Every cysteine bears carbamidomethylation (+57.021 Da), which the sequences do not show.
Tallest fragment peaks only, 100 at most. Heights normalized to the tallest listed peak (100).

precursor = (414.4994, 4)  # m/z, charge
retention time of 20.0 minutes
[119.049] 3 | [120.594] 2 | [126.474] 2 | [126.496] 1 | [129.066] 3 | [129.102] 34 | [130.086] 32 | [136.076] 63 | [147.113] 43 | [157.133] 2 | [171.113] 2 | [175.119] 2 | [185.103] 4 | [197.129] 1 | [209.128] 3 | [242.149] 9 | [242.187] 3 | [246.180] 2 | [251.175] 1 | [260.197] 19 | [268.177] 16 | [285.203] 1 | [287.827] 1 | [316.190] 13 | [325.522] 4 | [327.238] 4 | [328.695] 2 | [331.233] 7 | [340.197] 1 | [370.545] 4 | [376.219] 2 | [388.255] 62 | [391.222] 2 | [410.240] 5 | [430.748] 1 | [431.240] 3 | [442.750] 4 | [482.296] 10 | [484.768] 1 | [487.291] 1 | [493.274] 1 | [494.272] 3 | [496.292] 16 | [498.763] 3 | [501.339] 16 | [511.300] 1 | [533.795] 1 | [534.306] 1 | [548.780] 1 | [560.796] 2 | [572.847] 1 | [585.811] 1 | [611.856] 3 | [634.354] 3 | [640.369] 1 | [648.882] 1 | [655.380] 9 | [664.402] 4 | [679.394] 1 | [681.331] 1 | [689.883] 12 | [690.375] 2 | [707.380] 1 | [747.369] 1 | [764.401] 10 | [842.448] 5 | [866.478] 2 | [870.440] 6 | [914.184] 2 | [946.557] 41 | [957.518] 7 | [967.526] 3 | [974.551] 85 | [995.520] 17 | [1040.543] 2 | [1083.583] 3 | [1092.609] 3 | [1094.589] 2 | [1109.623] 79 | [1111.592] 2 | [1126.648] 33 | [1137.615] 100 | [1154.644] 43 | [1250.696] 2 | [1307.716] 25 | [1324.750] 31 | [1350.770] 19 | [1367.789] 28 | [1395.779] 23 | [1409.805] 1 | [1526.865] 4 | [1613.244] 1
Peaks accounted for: [(129.066, "int GA"), (129.102, "y1-H2O"), (130.086, "y1-NH3"), (136.076, "imm Y"), (147.113, "y1"), (171.113, "int LG"), (242.149, "int LGA"), (242.187, "y2-H2O"), (251.175, "y5^2+"), (260.197, "y2"), (268.177, "b2-NH3"), (285.203, "b2"), (331.233, "y3"), (388.255, "y4"), (391.222, "b6^2+"), (410.240, "parent-NH3^4+"), (430.748, "b7-H2O^2+"), (431.240, "b7-NH3^2+"), (487.291, "b8-H2O^2+"), (494.272, "b4-NH3"), (496.292, "b8^2+"), (501.339, "y5"), (511.300, "b4"), (572.847, "y10^2+"), (664.402, "y6"), (689.883, "b12-NH3^2+"), (707.380, "int PENRPL"), (974.551, "b8-NH3"), (1126.648, "a9"), (1137.615, "b9-NH3"), (1154.644, "b9"), (1250.696, "b10-NH3"), (1307.716, "b11-NH3"), (1324.750, "b11"), (1367.789, "a12"), (1395.779, "b12"), (1526.865, "y13")]
ID: KRPENRPLYLGAIK (prob. 99%)
Elemental formula: C75H127N23O19
Precursor mass error: +0.4 ppm
Matched intensity: 71%
Bond coverage: 10 of 13
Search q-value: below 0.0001
Order not fixed by the main ion series: P3-E4, N5-R6, P7-L8

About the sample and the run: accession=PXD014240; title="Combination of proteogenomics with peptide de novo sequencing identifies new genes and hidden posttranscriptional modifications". The sample material stems from Sordaria macrospora. Sample conditions: strain: R19027 (wild type); genotype: wild type; genome: PRJNA391581; material: mycelium; time: 7 days; medium: BMM liquid medium; method: trypsin digestion, pH 8. Digest: trypsin.